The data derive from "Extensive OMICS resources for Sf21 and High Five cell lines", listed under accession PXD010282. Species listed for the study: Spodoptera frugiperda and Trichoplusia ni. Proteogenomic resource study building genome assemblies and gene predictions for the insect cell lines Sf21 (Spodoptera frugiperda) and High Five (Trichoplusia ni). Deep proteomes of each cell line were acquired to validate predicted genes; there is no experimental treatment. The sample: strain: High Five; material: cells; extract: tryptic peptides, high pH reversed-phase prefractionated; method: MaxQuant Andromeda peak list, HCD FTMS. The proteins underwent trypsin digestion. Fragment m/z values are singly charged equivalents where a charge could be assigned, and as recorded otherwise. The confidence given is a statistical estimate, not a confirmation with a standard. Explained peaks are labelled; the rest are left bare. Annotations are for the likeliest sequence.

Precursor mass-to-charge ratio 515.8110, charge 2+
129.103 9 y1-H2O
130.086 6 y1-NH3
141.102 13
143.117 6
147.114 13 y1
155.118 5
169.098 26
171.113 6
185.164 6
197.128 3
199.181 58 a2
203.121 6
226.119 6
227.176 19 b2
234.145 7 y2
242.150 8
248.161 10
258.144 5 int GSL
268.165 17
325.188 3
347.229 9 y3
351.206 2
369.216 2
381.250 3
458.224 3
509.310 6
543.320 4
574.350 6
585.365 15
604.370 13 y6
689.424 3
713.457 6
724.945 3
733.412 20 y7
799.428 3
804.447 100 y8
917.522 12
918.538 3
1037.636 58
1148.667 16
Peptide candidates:
1. IIAEGSLLSK (secure)
Mods: none; Molecular formula: C46H83N11O15; Theoretical neutral mass: 1029.6070 Da; Precursor error: +0.4 ppm; Share of listed intensity explained: 50%; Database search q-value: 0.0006; Protein's organism: Trichoplusia ni